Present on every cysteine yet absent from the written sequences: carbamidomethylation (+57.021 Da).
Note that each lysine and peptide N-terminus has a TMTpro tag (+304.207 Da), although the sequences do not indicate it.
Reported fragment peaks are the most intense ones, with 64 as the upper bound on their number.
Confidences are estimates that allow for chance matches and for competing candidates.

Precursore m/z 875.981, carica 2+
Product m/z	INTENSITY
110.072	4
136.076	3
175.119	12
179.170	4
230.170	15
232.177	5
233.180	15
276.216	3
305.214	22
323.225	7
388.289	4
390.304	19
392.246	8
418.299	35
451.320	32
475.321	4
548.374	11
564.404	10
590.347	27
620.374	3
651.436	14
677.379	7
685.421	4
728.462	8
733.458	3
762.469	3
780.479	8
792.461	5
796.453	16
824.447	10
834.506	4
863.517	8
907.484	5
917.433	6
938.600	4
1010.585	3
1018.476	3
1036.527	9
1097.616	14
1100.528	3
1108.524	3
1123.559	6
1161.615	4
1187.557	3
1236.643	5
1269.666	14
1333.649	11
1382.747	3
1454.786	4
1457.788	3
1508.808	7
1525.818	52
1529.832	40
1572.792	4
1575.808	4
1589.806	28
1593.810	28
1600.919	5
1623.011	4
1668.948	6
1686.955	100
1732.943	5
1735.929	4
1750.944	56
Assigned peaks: 1750.944 [p], 418.299 [b1], 451.320 [y1], 590.347 [b3], 305.214 [cleaved tag], 390.304 [a1], 796.453 [a5], 651.436 [y3], 1097.616 [y7-CH4SO], 1269.666 [y9-CH4SO], 824.447 [b5], 564.404 [y2], 1036.527 [b7-CH4SO], 780.479 [y4], 863.517 [y5-CH4SO], 677.379 [b4], 1123.559 [b8-CH4SO], 907.484 [b6-CH4SO], 1236.643 [b9-CH4SO], 1161.615 [y7], 475.321 [b2], 1100.528 [b7], 1010.585 [y6-CH4SO], 1187.557 [b8], 762.469 [y4-H2O]
Top candidate: IGDSFM(+15.99)ESLK
Conf.: 99%
Modifications: oxidation on M6
Chemical formula: C65[13C]14H129N13[15N]4O24S
Backbone bonds with an ion: 9 of 9
Taxon: Python bivittatus
Residues the ladder does not order: none

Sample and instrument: Sampled organism(s): Python bivittatus. Experimental condition: material: heart ventricle tissue; mixed: pooled feeding timepoints (TMT multiplex). Protein cleavage by trypsin. Data were collected on Q Exactive HF-X. Processing: isotope clusters collapsed and converted to charge 1; other peaks left as measured.